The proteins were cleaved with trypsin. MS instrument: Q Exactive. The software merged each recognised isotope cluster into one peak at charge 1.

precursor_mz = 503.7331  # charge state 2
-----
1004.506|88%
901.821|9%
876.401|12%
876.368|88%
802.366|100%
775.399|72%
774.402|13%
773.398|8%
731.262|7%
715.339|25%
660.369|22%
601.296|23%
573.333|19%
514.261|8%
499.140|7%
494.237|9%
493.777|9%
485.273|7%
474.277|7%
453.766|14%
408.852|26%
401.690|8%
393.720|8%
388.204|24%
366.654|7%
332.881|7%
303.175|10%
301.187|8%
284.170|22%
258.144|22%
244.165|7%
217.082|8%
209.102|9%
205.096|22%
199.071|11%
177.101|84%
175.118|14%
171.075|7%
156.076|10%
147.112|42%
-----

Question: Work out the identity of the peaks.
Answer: y1 = 147.112 | y2 = 284.170 | y4 = 514.261 | y5 = 601.296 | y6 = 715.339 | y7 = 802.366 | y7++ = 401.690 | b2 = 205.096 | a2 = 177.101

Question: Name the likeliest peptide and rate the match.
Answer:
#1 GFSNSTEHK [high, 99%]

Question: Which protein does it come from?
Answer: Inactive tyrosine-protein kinase PEAK1 (PEAK1, Q9H792), residues 690 to 698.